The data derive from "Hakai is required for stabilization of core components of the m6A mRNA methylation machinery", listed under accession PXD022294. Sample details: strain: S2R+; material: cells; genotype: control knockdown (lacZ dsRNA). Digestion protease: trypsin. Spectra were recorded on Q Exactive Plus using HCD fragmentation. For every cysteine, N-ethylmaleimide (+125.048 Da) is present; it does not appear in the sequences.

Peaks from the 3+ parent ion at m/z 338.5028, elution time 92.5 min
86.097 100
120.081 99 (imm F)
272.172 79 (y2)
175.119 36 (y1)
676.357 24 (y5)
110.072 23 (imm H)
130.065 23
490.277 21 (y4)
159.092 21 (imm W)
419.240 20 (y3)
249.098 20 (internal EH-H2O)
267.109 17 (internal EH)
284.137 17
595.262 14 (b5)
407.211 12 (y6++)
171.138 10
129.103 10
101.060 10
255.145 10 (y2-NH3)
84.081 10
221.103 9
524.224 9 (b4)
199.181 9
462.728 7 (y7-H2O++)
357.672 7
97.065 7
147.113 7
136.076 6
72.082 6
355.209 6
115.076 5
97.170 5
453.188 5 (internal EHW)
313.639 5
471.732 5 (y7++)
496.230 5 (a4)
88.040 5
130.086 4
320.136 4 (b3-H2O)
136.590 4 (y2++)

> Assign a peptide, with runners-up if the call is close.
#1 AEHWAFPR (prob. 99%)

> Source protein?
Trifunctional purine biosynthetic protein adenosine-3 (Gart, P00967), residues 1327 to 1334 (not unique: other genes encoding it, 1).

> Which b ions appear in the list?
b4 and b5.

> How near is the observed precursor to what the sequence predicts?
Theory gives m/z 338.5032; the error is then -1.3 ppm.

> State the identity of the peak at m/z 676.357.
That's y5 at m/z 676.357, in other words the last 5 residues (WAFPR), charge 1+.